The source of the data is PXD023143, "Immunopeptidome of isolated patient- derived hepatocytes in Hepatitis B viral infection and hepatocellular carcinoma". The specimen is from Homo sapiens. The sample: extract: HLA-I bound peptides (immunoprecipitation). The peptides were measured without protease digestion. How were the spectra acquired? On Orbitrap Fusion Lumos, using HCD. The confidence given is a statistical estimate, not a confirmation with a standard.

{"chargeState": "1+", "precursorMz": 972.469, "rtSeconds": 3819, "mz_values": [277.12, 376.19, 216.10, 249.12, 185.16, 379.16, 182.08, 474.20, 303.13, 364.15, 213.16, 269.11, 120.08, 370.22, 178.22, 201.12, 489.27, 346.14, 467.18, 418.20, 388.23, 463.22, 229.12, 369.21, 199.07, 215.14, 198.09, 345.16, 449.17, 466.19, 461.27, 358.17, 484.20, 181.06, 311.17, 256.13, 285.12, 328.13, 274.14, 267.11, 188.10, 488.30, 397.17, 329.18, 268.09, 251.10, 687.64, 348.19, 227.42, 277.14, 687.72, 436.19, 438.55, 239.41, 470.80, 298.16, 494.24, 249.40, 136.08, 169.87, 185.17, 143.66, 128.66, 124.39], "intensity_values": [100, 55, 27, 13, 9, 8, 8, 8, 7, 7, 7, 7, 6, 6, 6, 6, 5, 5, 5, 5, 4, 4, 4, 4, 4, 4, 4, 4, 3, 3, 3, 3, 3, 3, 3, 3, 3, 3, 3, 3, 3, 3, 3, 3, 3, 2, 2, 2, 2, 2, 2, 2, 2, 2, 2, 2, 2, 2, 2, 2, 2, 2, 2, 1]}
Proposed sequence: FEVISQSY
P(correct): 99%
Could also be: none close
PTMs: none; Molecular formula: C45H65N9O15; Monoisotopic mass: 971.4600 Da; Intensity explained: 72%; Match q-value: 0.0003; Source protein: Nicotinamide N-methyltransferase (NNMT, P40261); Location: 235-242; Taxon: Homo sapiens; Neutral mass: 971.462 Da; Order taken from the database: F1-E2
Interpreted peaks: 120.08 [immonium F], 136.08 [immonium Y], 182.08 [y1], 185.16 [internal VI-CO], 188.10 [internal SQ-CO], 198.09 [internal SQ-H2O], 201.12 [internal IS], 213.16 [internal VI], 216.10 [internal SQ], 229.12 [internal EV], 249.12 [a2], 251.10 [y2-H2O], 269.11 [y2], 277.12 [b2], 285.12 [internal SQS-H2O], 303.13 [internal SQS], 311.17 [internal ISQ-H2O], 329.18 [internal ISQ], 348.19 [a3], 376.19 [b3], 379.16 [y3-H2O], 397.17 [y3], 461.27 [a4], 466.19 [y4-H2O], 467.18 [y4-NH3], 484.20 [y4], 489.27 [b4]